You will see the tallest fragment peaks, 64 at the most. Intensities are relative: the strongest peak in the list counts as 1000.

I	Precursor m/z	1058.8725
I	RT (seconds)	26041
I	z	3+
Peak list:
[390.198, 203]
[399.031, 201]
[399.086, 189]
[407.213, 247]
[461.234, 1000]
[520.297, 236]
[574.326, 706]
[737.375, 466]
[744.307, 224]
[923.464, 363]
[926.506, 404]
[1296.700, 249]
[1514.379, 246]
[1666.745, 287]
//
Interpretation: LPNELVM(ox)LIADAVLGSDDQQIWYIADQK
ID confidence: high, 90%
Other candidates: n/a
Formula: C142H224N34O46S
Calculated mass: 3173.5955 Da
Precursor mass error: +0.1 ppm
Explained intensity: 73%
Bonds covered: 8 of 27
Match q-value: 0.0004
Protein: Importin subunit alpha (TRIADDRAFT_56212, B3RXH6)
Order taken from the database: L1-L8, I9-A12, V13-L14, G15-I21, D26-K28
Peaks accounted for:
y4: 461.234
y5: 574.326
y6: 737.375
b8: 926.506
y7: 923.464
y14: 1666.745
b12: 1296.700
y3: 390.198

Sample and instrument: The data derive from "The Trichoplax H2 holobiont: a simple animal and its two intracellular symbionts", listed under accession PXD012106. Material from Trichoplax sp. H2 was analysed. Metaproteomics of whole Trichoplax H2 animals hosting two intracellular bacterial symbionts. Pooled samples of 10 or 30 individuals were analysed to characterise symbiont physiology. No experimental contrast between conditions is designed. Experimental condition: material: whole animals. Proteolytic enzyme: trypsin. Fragmentation: HCD; instrument: Q Exactive.